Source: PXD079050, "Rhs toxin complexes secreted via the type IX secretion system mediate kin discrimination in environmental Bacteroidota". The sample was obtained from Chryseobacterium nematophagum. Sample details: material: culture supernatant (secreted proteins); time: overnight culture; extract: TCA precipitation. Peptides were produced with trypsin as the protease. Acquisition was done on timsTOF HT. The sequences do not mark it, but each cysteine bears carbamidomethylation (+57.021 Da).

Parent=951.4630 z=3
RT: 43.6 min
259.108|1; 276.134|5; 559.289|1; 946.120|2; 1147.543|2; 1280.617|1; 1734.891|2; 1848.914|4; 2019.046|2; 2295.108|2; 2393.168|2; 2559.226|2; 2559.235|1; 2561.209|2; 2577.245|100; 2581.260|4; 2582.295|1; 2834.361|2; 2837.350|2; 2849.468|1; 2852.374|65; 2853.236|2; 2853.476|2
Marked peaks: 1734.891 [y17], 1848.914 [y18], 2019.046 [y20], 1147.543 [y22^2+], 2393.168 [y23], 2577.245 [y25], 276.134 [b2], 559.289 [b5], 2559.226 [y25-H2O], 1280.617 [y25-NH3^2+], 259.108 [b2-NH3], 2852.374 [p]
Candidates:
1) FQPSVDCGINGNGSGFREDAVTVLNAK (tentative, 60%)